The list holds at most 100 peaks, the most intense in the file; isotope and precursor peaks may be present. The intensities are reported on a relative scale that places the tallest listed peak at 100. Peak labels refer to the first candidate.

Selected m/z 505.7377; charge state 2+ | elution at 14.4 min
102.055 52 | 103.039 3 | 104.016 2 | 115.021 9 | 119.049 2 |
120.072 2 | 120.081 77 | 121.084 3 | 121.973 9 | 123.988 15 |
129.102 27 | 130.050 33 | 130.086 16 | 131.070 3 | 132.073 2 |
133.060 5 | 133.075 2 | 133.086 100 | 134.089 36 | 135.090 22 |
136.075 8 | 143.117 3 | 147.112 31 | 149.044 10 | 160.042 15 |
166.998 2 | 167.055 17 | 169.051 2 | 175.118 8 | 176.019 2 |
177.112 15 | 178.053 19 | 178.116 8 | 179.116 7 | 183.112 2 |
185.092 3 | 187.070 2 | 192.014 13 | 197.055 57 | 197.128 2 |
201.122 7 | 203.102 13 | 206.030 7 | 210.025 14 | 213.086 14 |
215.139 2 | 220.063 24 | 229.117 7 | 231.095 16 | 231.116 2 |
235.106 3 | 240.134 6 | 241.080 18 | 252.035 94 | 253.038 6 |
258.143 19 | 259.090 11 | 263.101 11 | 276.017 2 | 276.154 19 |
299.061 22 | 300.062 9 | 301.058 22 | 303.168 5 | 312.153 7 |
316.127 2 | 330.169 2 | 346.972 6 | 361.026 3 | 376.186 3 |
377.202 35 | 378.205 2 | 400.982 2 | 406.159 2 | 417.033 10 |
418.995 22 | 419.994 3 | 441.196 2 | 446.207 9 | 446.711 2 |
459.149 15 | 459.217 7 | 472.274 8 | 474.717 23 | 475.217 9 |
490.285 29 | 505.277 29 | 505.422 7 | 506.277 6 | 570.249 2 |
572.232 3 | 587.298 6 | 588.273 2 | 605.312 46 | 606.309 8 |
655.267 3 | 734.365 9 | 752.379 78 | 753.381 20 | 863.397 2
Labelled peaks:
| m/z | ion |
|---|---|
| 147.112 | y1 +K |
| 276.154 | y2 +E |
| 377.202 | y3 +T |
| 490.285 | y4 +L |
| 605.312 | y5 +D |
| 752.379 | y6 +F |
| 130.050 | b1 +(fo)-T |
| 259.090 | b2 +E |
| 406.159 | b3 +F |
| 129.102 | y1-H2O |
| 130.086 | y1-NH3 |
| 258.143 | y2-H2O |
| 472.274 | y4-H2O |
| 587.298 | y5-H2O |
| 734.365 | y6-H2O |
| 241.080 | b2-H2O |
| 102.055 | a1 |
| 231.095 | a2 |
| 376.186 | internal FDL |
| 120.081 | imm. F |
| 121.084 | imm. F M+1 |
| 378.205 | y3 M+1 |
| 753.381 | y6 M+1 |
Leading candidate: (fo)-TEFDLTEK [highly likely]
Elemental formula: C44H67N9O18; Matched intensity: 39%; Bond coverage: 7 of 7; Source protein: Large ribosomal subunit protein uL3 (rpl3, P34113); Species: Dictyostelium discoideum; Precursor neutral mass: 1009.461 Da; Order taken from the database: none

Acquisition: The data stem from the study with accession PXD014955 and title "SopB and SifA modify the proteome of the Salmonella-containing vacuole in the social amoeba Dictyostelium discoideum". Organisms in this study: Dictyostelium discoideum and Salmonella enterica subsp. enterica serovar Typhimurium str. 14028S. Experimental condition: fraction: gel slice 1. The peptides come from proteins digested with trypsin. Measured on Q Exactive (HCD).